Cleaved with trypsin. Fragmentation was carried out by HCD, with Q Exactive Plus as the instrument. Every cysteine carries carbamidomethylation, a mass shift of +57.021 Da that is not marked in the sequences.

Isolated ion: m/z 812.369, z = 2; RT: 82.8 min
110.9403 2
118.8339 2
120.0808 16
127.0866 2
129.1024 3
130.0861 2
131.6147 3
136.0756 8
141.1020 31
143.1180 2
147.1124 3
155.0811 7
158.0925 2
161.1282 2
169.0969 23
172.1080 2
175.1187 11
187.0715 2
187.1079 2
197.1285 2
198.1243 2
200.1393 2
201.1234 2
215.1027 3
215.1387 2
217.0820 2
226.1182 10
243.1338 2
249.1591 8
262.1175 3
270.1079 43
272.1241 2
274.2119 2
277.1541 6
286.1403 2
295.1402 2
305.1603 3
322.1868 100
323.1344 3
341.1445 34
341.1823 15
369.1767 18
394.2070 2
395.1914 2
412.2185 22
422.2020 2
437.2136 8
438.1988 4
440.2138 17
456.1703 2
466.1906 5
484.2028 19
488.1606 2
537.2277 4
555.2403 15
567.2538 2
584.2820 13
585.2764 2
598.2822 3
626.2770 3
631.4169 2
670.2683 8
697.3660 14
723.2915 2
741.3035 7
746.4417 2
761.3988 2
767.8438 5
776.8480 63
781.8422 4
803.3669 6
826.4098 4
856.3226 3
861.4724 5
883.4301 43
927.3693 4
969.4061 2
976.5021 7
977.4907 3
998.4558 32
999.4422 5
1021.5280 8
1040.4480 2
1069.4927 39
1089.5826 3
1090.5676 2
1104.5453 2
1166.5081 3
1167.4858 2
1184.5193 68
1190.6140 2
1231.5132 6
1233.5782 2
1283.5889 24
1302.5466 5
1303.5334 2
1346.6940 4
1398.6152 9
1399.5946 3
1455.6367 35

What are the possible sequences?
APGDVDADGEIFDFR (99%)

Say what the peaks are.
120.08 is immonium F; 127.09 is internal-PG-CO; 141.10 is a2; 155.08 is internal-PG; 158.09 is y1-NH3; 169.10 is b2; 175.12 is y1; 187.07 is internal-DA; 187.11 is internal-DV-CO; 198.12 is a3; 215.10 is internal-DV; 215.14 is internal-EI-CO; 226.12 is b3; 243.13 is internal-EI; 270.11 is internal-PGD; 272.12 is internal-GDV; 286.14 is internal-VDA; 305.16 is y2-NH3; 322.19 is y2; 323.13 is b4-H2O; 341.14 is b4; 369.18 is internal-PGDV; 412.22 is a5; 422.20 is b5-H2O; 437.21 is y3; 440.21 is b5; 484.20 is internal-PGDVD; 537.23 is b6-H2O; 555.24 is b6; 567.25 is y4-NH3; 584.28 is y4; 598.28 is a7; 626.28 is b7; 697.37 is y5; 723.29 is b8-H2O; 741.30 is b8; 767.84 is y14-H2O++; 776.85 is y14++; 803.37 is precursor-H2O++; 826.41 is y6; 883.43 is y7; 927.37 is b10; 998.46 is y8; 1040.45 is b11; 1069.49 is y9; 1166.51 is y10-H2O; 1167.49 is y10-NH3; 1184.52 is y10; 1283.59 is y11; 1302.55 is b13; 1398.62 is y12; 1455.64 is y13

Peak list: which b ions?
b2, b3, b4, b5, b6, b7, b8, b10, b11 and b13.

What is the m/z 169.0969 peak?
The annotation at m/z 169.0969 is b2, which stands for the first 2 residues (AP), charge 1+.